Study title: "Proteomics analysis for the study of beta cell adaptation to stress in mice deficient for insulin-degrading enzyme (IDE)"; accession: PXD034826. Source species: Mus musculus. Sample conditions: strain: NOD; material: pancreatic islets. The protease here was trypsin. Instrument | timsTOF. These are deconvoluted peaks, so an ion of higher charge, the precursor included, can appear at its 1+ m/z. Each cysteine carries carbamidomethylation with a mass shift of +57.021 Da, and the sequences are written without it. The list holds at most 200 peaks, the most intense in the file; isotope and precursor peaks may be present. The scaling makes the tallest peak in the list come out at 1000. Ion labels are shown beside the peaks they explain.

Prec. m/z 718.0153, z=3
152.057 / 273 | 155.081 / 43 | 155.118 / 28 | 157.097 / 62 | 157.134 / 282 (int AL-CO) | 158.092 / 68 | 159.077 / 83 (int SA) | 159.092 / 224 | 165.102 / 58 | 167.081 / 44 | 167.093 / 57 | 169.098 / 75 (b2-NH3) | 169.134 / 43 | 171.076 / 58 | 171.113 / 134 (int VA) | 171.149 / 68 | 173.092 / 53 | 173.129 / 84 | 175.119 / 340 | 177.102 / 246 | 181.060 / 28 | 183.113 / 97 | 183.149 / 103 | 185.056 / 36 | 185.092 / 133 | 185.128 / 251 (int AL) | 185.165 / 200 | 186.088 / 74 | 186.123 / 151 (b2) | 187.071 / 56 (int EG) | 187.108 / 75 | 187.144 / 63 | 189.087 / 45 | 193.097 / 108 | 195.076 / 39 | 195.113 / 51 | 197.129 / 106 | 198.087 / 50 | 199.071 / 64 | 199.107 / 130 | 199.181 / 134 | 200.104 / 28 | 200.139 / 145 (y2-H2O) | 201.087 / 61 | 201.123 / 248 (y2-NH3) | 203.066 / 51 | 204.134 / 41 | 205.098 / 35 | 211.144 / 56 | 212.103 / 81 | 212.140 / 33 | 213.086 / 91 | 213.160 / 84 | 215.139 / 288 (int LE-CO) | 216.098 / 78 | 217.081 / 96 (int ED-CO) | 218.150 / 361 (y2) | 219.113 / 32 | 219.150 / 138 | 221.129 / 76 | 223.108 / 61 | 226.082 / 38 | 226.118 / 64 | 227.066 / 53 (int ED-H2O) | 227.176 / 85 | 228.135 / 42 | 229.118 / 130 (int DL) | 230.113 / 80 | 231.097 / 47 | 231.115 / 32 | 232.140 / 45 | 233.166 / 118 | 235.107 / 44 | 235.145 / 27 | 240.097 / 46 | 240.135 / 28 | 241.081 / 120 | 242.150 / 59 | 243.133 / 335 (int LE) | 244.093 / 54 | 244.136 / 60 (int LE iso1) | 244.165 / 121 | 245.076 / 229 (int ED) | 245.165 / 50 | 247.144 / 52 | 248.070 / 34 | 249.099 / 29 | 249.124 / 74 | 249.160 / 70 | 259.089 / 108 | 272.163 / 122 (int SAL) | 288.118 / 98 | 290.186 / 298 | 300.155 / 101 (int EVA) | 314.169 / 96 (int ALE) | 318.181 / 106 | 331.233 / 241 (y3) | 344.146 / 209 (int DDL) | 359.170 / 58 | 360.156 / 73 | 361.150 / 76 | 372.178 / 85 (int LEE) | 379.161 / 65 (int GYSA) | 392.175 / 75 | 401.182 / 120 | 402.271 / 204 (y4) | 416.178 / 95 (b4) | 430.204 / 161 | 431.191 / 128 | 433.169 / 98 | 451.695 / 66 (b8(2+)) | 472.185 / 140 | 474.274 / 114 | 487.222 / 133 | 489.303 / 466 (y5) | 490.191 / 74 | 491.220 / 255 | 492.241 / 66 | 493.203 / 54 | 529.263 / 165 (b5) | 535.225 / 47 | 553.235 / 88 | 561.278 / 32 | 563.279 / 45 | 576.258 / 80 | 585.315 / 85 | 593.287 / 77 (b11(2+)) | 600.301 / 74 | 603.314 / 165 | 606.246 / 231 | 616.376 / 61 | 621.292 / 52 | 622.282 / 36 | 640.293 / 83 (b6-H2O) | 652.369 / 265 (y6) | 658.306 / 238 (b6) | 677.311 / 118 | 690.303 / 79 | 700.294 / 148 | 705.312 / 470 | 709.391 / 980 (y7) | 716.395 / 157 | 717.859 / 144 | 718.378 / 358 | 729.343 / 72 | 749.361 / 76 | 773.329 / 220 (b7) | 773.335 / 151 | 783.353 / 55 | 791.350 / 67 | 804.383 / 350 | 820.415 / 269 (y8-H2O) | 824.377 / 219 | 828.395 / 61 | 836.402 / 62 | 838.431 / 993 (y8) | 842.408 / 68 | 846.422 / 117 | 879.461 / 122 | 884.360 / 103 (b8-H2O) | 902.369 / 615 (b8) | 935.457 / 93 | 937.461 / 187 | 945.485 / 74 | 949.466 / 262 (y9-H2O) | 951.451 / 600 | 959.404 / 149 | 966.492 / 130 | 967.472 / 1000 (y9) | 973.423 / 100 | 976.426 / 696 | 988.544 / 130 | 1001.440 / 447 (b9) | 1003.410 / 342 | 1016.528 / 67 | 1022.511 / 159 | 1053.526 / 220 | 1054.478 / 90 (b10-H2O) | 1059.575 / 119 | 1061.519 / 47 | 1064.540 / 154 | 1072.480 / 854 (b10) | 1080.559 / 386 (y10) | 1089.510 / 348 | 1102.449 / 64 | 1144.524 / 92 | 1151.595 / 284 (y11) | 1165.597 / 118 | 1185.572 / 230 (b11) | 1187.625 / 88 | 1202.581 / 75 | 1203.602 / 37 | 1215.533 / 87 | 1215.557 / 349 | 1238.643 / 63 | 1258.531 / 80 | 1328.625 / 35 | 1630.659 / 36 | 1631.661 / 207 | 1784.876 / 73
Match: GKDDLEDEVALEEGYSALAK
Probability correct: 99%
Mods: none; Molecular formula: C92H146N22O37; Precursor error: +1.0 ppm; Cleavages seen: 16 of 19; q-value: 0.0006; From protein: Proenkephalin-B (Pdyn, O35852); Protein positions: 79-98; Measured neutral mass: 2151.024 Da; Order taken from the database: G1-K2, A19-K20